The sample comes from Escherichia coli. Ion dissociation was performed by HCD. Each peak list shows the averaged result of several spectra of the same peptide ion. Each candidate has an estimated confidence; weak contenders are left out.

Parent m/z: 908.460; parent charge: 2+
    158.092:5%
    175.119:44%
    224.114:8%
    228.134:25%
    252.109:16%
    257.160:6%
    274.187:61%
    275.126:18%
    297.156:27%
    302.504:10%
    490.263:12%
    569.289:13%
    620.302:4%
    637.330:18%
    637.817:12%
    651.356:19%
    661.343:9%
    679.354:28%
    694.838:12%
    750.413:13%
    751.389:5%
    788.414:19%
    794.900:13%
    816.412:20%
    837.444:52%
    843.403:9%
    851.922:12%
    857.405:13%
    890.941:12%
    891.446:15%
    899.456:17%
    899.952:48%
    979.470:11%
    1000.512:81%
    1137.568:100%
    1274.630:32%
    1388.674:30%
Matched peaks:
  175.119 y_1
  274.187 y_2
  490.263 y_4
  637.330 y_5
  750.413 y_6
  837.444 y_7
  1000.512 y_8
  1137.568 y_9
  569.289 y_9^2
  1274.630 y_10
  637.817 y_10^2
  1388.674 y_11
  694.838 y_11^2
  751.389 y_12^2
  794.900 y_13^2
  851.922 y_14^2
  228.134 b_2
  679.354 b_6
  816.412 b_7
  979.470 b_8
  158.092 y_1-17
  257.160 y_2-17
  620.302 y_5-17
  843.403 y_14-17^2
  297.156 b_3-18
  661.343 b_6-18
  651.356 a_6
  788.414 a_7
  899.456 precursor-18^2
  899.952 precursor-17^2
  224.114 NH-28 internal
  252.109 NH internal
  275.126 HH internal
Proposed peptide: LNSINHHYSLFSEVR
Confidence: firm, 99%
Explained intensity: 94%